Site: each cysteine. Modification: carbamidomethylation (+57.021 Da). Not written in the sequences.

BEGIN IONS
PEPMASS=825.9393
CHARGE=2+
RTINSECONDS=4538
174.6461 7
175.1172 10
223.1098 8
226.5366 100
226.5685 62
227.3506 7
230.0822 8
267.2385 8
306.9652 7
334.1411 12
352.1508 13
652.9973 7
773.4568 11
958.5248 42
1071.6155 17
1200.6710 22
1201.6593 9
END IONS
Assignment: SYTVELGQADISVLR
Probability: 90%
Mods: none
Chemical formula: C72H119N19O25
Calculated mass: 1649.8625 Da
Mass error: +1.0 ppm
Share of listed intensity explained: 38%
Backbone bonds with an ion: 6 of 14
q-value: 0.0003
Fragment annotation:
175.1172	y(1)+
223.1098	a(2)+
334.1411	b(3)-H2O+
352.1508	b(3)+
773.4568	y(7)+
958.5248	y(9)+
1071.6155	y(10)+
1200.6710	y(11)+

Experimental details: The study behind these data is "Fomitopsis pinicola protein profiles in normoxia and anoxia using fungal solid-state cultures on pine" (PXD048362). The sample material stems from Fomitopsis pinicola. Proteolytic enzyme: trypsin. Data acquired on Orbitrap Exploris 480.